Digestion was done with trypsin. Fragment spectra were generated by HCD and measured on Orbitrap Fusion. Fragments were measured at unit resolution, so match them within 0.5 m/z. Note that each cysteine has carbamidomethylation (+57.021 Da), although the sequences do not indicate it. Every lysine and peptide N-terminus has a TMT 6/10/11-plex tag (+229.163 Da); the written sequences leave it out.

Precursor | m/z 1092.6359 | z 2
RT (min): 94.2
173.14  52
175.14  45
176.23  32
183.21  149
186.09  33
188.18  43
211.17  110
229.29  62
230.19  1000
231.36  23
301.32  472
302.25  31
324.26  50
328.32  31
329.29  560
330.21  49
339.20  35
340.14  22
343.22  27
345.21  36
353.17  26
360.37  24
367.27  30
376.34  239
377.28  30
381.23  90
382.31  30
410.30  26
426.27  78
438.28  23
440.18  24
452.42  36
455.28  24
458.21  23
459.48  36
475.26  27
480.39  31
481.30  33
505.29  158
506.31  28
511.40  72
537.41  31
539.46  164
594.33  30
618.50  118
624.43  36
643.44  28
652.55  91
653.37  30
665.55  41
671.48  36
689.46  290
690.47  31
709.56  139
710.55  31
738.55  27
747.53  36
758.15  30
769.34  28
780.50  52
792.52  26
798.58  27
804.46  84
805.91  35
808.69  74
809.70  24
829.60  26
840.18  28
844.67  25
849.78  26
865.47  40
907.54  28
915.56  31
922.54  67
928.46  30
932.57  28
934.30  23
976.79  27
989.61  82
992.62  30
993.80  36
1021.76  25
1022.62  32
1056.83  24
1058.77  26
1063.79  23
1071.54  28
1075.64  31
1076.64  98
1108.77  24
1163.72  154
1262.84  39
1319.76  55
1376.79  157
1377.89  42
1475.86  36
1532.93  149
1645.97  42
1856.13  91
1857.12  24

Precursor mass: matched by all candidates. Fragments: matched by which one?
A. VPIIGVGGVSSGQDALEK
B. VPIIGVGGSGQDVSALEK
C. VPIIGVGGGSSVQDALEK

The answer is A, VPIIGVGGVSSGQDALEK.

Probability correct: 99%
Matched peaks: 376.34: y1+, 505.29: y2+, 618.50: y3+, 689.46: y4+, 804.46: y5+, 932.57: y6+, 989.61: y7+, 1076.64: y8+, 1163.72: y9+, 1262.84: y10+, 1319.76: y11+, 1376.79: y12+, 1475.86: y13+, 738.55: y13++, 1532.93: y14+, 1645.97: y15+, 1856.13: y17+, 329.29: b1+, 426.27: b2+, 539.46: b3+, 652.55: b4+, 709.56: b5+, 808.69: b6+, 922.54: b8+, 1021.76: b9+, 1108.77: b10+, 671.48: y4-H2O+, 915.56: y6-NH3+, 301.32: a1+, 511.40: a3+, 624.43: a4+, 377.28: y1+ isotope, 506.31: y2+ isotope, 653.37: b4+ isotope, 690.47: y4+ isotope, 710.55: b5+ isotope, 809.70: b6+ isotope, 1377.89: y12+ isotope, 1857.12: y17+ isotope